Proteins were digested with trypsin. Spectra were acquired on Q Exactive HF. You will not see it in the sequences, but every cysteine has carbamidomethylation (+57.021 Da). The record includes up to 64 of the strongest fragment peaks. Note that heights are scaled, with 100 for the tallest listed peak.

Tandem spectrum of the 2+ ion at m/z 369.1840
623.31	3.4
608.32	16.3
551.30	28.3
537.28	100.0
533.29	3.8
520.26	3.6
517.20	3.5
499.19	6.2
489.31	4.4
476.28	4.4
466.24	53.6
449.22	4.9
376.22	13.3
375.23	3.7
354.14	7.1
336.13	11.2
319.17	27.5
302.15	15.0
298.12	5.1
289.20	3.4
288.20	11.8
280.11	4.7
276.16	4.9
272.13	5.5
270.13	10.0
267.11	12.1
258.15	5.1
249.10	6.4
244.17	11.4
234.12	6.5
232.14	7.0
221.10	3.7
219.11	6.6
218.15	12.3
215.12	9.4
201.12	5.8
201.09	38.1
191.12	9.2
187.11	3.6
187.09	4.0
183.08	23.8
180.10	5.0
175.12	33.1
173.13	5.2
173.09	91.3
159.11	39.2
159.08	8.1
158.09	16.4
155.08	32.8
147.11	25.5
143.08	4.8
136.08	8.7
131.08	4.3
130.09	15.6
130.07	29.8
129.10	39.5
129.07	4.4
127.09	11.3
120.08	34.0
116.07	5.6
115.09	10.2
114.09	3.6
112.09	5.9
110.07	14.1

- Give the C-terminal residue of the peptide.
  R (arginine).

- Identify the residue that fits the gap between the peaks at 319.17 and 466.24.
  Observed difference: 147.07. Matching residue: phenylalanine (F). Residue mass: 147.07.

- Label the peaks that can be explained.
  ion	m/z
y1	175.12
y2	232.14
y3	319.17
y4	466.24
y5	537.28
b2	201.09
b3	272.13
y1-NH3	158.09
y2-NH3	215.12
y3-NH3	302.15
y4-NH3	449.22
y5-NH3	520.26
b2-H2O	183.08
a2	173.09
int(AF-CO)	191.12
int(AF)	219.11
Imm-R-NH3	112.09
Imm-F	120.08

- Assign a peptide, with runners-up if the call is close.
  - AEAFSGR (0.98)

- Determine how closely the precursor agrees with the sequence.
  Error +4.1 ppm vs. calculated m/z 369.1825.

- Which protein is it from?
  Cytochrome P450 2B6 (CYP2B6, P20813), residues 92 to 98.